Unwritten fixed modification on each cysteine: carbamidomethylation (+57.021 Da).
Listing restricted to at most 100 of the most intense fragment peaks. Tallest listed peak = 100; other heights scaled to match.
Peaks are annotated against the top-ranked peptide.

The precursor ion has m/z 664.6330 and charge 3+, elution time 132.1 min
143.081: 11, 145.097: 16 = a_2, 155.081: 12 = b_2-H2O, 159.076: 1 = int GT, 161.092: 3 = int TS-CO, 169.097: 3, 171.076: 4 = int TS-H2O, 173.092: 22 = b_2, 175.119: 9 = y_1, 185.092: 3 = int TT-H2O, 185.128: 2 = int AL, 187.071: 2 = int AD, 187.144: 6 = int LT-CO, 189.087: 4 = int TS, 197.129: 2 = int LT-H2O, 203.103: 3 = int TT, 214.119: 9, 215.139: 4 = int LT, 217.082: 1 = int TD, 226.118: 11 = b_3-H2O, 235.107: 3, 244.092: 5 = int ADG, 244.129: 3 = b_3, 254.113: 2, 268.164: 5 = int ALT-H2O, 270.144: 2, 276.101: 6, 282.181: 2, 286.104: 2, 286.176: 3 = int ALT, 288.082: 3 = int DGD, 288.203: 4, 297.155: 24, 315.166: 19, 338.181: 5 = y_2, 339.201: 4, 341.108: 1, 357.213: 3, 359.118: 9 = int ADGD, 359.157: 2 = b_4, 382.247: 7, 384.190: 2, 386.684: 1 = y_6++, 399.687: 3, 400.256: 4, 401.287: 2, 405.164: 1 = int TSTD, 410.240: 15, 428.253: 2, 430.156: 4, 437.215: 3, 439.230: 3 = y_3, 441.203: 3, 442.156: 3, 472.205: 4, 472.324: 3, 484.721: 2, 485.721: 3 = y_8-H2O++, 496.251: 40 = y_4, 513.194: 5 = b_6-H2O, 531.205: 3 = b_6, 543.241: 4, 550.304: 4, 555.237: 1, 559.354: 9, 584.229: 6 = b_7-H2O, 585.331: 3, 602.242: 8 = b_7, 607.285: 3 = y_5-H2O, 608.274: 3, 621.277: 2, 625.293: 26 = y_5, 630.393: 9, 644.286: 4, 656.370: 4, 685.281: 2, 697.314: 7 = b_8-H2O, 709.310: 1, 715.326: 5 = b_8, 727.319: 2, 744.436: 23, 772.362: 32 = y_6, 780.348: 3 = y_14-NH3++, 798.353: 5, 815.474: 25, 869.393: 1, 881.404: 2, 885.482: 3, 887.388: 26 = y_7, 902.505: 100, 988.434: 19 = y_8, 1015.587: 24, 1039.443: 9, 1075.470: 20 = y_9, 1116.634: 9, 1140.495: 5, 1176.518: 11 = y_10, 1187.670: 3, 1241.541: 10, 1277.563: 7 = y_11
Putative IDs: {"ATADGDALTTSTDFEGTYR": "very strong"}
Modified residues: none; Calculated mass: 1990.8756 Da; Error: +0.8 ppm; Matched intensity: 47%; Cleavages seen: 16 of 18; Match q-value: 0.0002; Order not fixed by the main ion series: A1-T2, G5-D6
Further peaks fit a co-eluting peptide: AAATISANASAIIR, charge 2, m/z 665.38; its peaks: b_2 at 143.081 | b_3 at 214.119 | y_2 at 288.203 | b_4 at 315.166 | y_3 at 401.287 | b_5 at 428.253 | y_4 at 472.324 | y_5 at 559.354 | y_6 at 630.393 | y_7 at 744.436 | y_8 at 815.474 | y_9 at 902.505 | y_10 at 1015.587 | y_11 at 1116.634 | y_12 at 1187.670

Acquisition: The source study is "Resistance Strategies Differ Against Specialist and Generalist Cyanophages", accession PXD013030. Experimental condition: organism: Synechococcus; treatment: uninfected. The proteins were cleaved with trypsin. Recorded with HCD fragmentation (instrument: Q Exactive).